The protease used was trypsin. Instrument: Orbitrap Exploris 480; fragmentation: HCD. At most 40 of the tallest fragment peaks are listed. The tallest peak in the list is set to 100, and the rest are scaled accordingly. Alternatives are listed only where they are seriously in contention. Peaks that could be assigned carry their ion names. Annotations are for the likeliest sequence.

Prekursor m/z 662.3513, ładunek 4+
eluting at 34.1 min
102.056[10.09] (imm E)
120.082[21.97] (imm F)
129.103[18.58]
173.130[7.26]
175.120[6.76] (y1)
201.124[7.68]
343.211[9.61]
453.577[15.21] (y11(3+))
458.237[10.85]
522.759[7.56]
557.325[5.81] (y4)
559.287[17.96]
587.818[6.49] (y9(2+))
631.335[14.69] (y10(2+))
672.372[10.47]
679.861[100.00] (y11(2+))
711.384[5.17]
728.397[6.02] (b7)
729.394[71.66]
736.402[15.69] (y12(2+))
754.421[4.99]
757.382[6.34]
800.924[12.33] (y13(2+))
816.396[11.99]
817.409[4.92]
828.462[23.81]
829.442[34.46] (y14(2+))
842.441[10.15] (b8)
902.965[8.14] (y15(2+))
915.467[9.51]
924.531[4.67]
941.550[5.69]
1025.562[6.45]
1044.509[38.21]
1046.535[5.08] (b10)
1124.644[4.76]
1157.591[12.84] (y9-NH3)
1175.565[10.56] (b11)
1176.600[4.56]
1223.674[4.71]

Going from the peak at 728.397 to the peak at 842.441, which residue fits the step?
Gap: 114.044 | Match: asparagine (N) | Residue mass: 114.043

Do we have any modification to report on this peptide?
The answer is no.

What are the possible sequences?
AKTQGELNFGELPSFVLEEPRER
Chance of being right: 98%

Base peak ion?
The peak at m/z 679.861 is the ion y11(2+), which here means the last 11 residues (PSFVLEEPRER), charge 2+.